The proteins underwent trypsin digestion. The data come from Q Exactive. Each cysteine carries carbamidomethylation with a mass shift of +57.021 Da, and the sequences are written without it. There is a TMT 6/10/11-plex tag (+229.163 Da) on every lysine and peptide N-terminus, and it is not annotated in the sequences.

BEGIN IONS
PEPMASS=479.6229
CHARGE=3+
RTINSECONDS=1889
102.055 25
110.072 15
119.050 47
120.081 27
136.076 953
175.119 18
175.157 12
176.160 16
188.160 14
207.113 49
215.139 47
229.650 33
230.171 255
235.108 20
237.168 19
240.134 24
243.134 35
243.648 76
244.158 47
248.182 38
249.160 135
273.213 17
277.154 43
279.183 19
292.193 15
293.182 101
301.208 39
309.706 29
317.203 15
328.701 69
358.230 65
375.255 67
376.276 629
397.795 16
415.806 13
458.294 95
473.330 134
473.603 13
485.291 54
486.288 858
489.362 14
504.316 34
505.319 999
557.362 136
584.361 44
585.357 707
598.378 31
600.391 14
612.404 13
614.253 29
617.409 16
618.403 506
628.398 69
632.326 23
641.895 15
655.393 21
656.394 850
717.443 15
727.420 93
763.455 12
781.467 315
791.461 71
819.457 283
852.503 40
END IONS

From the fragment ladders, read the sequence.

With m/z 479.6229 and charge 3+, the precursor has a neutral mass of 1435.847 Da.

We read the y series from the C-terminus, starting from water plus a proton (19.018):
y1 376.276: +357.258 = K(+229.16)
y2 505.319: +129.043 = E
y3 618.403: +113.084 = L/I
y4 781.467: +163.064 = Y
y5 852.503: +71.036 = A
Interval from the last y ion to the full peptide (MH+): 584.35 = an open gap

b ladder, starting at 1.007 for a proton, read from the N-terminus:
b1 301.208: +300.201 = A with the terminal +229.16
b2 358.230: +57.022 = G
b3 486.288: +128.058 = Q
b4 585.357: +99.069 = V
b5 656.394: +71.037 = A
b6 819.457: +163.063 = Y
How far from the last b ion to MH+ minus water? 599.39 = an open gap

For the matched peptide, AGQVAYLEK, the calculated mass is 1435.844 Da. The mass differences alone cannot distinguish L from I.

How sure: 99%
Labelled peaks:
376.276: y(1)
505.319: y(2)
618.403: y(3)
309.706: y(3)^2+
781.467: y(4)
852.503: y(5)
301.208: b(1)
358.230: b(2)
486.288: b(3)
585.357: b(4)
656.394: b(5)
819.457: b(6)
244.158: y(2)-H2O^2+
600.391: y(3)-H2O
763.455: y(4)-H2O
273.213: a(1)
458.294: a(3)
557.362: a(4)
628.398: a(5)
791.461: a(6)
207.113: int. AY-CO
215.139: int. LE-CO
235.108: int. AY
243.134: int. LE
249.160: int. YL-CO
277.154: int. YL
102.055: imm E
136.076: imm Y
230.171: cleaved tag